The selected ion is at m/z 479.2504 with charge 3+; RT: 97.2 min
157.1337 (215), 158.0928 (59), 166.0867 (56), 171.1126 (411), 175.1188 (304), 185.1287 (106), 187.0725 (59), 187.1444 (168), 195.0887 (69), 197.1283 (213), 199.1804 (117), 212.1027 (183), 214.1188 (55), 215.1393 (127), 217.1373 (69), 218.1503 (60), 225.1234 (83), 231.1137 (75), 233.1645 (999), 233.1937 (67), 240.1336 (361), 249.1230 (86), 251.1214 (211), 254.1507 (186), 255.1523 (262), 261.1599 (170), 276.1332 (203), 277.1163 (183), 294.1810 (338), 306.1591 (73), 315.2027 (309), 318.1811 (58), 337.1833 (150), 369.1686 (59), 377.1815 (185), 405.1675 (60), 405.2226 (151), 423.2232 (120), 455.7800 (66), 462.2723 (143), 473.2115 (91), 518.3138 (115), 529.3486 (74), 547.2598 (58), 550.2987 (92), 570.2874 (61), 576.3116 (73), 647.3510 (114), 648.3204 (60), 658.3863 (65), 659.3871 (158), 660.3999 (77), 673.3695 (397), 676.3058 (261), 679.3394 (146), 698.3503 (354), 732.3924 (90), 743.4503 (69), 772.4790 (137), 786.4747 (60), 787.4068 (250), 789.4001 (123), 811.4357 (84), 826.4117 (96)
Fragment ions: 158.0928 (y1-NH3), 175.1188 (y1), 306.1591 (y2), 405.2226 (y3), 473.2115 (b4-NH3), 518.3138 (y4), 547.2598 (b5), 647.3510 (y5), 676.3058 (b6), 789.4001 (b7)
Sequence: DRFAGELEIVMR
How sure: 90%
Formula: C62H102N18O19S
Calculated monoisotopic mass: 1434.7289 Da
Mass error: +0.3 ppm
Bond coverage: 7 of 11
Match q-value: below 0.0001
Protein's organism: Cupriavidus metallidurans
Precursor neutral mass: 1434.729 Da
Residues whose order the peaks leave open: D1-G5
Another precursor seems to contribute: FLGAFEKF (2+, m/z 479.76): 166.0867 (y1), 261.1599 (b2), 294.1810 (y2), 318.1811 (b3), 423.2232 (y3), 570.2874 (y4), 698.3503 (y6), 811.4357 (y7)

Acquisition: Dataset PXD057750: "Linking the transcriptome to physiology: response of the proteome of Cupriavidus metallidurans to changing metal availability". Organism(s): Cupriavidus metallidurans CH34. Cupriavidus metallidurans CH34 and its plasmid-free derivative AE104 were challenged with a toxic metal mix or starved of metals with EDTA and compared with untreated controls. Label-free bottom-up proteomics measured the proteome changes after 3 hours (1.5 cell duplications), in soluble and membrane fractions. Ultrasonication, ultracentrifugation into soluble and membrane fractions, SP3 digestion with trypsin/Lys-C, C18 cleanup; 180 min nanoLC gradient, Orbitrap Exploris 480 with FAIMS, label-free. Digestion of the proteins employed trypsin. Tandem mass spectra were obtained on Orbitrap Exploris 480 by means of HCD fragmentation.